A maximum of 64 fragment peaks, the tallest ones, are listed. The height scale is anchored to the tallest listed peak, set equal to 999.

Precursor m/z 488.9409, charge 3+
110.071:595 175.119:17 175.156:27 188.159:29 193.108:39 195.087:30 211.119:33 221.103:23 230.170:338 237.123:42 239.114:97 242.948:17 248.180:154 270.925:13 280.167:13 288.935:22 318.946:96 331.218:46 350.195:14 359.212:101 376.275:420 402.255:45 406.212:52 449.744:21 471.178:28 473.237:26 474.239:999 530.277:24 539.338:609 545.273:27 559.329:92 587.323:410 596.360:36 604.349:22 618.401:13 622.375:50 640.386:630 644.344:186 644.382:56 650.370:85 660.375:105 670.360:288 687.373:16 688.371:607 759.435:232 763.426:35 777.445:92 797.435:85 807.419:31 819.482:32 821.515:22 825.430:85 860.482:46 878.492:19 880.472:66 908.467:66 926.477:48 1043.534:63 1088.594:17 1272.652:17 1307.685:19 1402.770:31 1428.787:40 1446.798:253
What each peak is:
376.275 y1 +K[TMT6plex]
539.338 y2 +Y
640.386 y3 +T
777.445 y4 +H
878.492 y5 +T
359.212 b1 +[TMT6plex]-E
474.239 b2 +D
587.323 b3 +I
688.371 b4 +T
825.430 b5 +H
926.477 b6 +T
545.273 b7 2+ +Y
622.375 y3-H2O
759.435 y4-H2O
860.482 y5-H2O
1088.594 y7-H2O
670.360 b4-H2O
807.419 b5-H2O
908.467 b6-H2O
331.218 a1
559.329 a3
660.375 a4
797.435 a5
211.119 TH-CO internal
221.103 TH-H2O internal
239.114 TH internal
110.071 imm. H
230.170 tag ion
Likeliest peptide: [TMT6plex]-EDITHTYK[TMT6plex] [secure]
Modifications: a TMT 6/10/11-plex tag on the N-terminus and a TMT 6/10/11-plex tag on K8 | Precursor mass error: -1.2 ppm | Share of listed intensity explained: 78% | Protein: Protein-glutamine gamma-glutamyltransferase 2 (Tgm2, P21981) | Residues: 437-444 | Taxon: Mus musculus | Observed mass: 1463.801 Da | Residues whose order the peaks leave open: none

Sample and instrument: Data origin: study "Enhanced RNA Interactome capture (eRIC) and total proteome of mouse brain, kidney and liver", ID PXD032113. The biological source of the sample is Mus musculus. Sample details: strain: C57BL/6J; genotype: wild type. Cleaved with trypsin. Analysis was carried out on Orbitrap Fusion Lumos.